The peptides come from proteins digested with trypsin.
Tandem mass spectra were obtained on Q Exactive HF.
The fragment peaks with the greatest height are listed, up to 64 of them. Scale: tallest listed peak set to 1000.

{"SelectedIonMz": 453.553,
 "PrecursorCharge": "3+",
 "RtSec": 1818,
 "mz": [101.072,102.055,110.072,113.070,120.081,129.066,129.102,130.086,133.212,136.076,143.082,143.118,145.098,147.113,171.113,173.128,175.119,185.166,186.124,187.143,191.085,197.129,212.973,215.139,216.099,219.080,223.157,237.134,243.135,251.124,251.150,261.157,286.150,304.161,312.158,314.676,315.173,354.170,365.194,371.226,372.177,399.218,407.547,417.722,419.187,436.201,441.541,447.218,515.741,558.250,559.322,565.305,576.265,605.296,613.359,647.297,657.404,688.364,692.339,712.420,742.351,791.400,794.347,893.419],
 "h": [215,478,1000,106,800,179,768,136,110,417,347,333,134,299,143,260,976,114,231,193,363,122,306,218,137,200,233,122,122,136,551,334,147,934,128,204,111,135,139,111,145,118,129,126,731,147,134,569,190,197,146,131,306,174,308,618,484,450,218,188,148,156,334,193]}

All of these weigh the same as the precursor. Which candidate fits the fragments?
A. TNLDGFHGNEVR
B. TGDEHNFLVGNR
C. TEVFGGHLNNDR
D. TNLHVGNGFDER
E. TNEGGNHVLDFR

Option: D; peptide: TNLHVGNGFDER. b and y ion matches: 3 for A, 1 for B, 1 for C, 9 for D and 2 for E.

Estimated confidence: 0.99
Interpreted peaks:
ion	m/z
immonium H	110.072
y1	175.119
y2	304.161
immonium F	120.081
y3	419.187
y8 2+	447.218
immonium E	102.055
y7	794.347
y8	893.419
y9 2+	515.741
b6-NH3	605.296
y2-H2O	286.150
internal NLH	365.194
b2	216.099
b5	565.305
b3-NH3	312.158